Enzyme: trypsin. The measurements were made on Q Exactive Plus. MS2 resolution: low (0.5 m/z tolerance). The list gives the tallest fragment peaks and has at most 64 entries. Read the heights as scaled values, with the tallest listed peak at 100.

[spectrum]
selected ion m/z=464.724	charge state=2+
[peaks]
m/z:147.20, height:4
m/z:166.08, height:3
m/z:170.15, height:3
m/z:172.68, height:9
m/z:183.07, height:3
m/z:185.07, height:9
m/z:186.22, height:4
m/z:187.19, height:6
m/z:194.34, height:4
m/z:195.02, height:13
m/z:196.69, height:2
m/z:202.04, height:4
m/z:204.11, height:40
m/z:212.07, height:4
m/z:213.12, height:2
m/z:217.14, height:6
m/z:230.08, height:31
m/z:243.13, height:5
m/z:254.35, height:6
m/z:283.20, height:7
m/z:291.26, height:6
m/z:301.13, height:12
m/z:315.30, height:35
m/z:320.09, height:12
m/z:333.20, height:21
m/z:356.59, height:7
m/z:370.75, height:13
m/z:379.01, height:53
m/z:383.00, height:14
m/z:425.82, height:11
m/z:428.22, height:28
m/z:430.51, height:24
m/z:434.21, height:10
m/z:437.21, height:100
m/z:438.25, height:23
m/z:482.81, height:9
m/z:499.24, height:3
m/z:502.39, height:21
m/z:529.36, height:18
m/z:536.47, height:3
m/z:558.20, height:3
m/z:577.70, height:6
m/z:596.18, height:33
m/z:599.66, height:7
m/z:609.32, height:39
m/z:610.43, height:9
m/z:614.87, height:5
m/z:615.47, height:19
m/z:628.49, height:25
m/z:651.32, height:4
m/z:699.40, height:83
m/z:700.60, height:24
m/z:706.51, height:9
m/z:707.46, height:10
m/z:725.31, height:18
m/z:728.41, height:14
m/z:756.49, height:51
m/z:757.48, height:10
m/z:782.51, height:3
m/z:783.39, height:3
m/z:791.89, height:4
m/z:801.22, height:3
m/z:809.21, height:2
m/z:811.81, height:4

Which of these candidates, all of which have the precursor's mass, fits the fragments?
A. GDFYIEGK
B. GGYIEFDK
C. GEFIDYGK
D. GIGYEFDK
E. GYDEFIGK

A; GDFYIEGK. b and y ions matched in the spectrum: 12 for A, 3 for B, 5 for C, 2 for D and 4 for E.

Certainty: 0.99
Peaks accounted for: 147.20 (y1) | 187.19 (y2-NH3) | 204.11 (y2) | 320.09 (b3) | 333.20 (y3) | 379.01 (y6++) | 428.22 (y4-H2O) | 596.18 (b5) | 609.32 (y5) | 610.43 (y5 iso1) | 725.31 (b6) | 756.49 (y6) | 757.48 (y6 iso1)